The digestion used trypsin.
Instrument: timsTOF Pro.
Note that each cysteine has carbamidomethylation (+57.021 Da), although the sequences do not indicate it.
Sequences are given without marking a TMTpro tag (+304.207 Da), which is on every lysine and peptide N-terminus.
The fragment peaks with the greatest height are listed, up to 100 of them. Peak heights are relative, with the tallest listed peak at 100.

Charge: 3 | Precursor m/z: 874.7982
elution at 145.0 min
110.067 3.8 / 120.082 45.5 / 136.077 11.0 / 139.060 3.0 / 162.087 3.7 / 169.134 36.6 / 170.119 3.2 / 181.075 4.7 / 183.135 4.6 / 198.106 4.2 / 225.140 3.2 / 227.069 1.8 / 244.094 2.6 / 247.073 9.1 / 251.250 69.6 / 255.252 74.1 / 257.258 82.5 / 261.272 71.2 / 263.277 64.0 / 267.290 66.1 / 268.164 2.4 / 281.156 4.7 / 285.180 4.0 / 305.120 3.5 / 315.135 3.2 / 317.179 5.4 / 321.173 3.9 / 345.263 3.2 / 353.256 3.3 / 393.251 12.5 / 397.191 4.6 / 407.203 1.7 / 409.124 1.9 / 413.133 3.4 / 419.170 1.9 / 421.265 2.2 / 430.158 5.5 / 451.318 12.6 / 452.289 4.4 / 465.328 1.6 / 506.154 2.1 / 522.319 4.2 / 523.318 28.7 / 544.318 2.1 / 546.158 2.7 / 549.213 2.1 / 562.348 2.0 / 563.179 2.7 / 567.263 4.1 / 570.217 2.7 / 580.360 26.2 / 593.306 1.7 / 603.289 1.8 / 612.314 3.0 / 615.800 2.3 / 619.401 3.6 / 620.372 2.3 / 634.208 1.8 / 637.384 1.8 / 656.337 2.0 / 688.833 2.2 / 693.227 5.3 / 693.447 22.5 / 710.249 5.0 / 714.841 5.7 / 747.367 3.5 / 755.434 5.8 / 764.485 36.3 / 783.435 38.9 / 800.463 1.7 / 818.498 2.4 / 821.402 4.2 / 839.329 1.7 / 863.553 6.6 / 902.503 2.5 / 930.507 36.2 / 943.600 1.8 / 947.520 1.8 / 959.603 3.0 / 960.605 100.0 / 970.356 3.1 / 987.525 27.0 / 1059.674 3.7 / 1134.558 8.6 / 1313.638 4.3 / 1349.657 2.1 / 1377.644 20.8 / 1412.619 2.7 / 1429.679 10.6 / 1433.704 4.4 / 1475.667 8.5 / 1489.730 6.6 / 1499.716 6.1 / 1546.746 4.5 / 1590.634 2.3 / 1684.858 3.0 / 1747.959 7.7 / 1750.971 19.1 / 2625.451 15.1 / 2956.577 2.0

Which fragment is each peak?
* 451.318 = y1+ +K
* 580.360 = y2+ +E
* 693.447 = y3+ +I
* 764.485 = y4+ +A
* 863.553 = y5+ +V
* 960.605 = y6+ +P
* 1059.674 = y7+ +V
* 452.289 = b1+ +F
* 523.318 = b2+ +A
* 620.372 = b3+ +P
* 783.435 = b4+ +Y
* 930.507 = b5+ +F
* 987.525 = b6+ +G
* 1134.558 = b7+ +M(+15.99)
* 1377.644 = b9+ +NE
* 562.348 = y2-H2O+
* 1499.716 = b11-CH4SO+
* 902.503 = a5+
* 1349.657 = a9+
* 268.164 = int. AVP
* 430.158 = int. NEDA
* 506.154 = int. M(+15.99)NED
* 120.082 = imm. F
* 136.077 = imm. Y

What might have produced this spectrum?
FAPYFGM(+15.99)NEDAVPVAIEK
Reliability: 99%

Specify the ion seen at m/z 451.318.
The ion at m/z 451.318 is y1+, corresponding to the last residue (K), charge 1+.

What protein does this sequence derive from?
Carboxylic ester hydrolase (LOC100769145, A0A9J7FJ68), residues 405 to 422.

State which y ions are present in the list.
y1, y2, y3, y4, y5, y6 and y7.

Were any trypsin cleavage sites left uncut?
None present.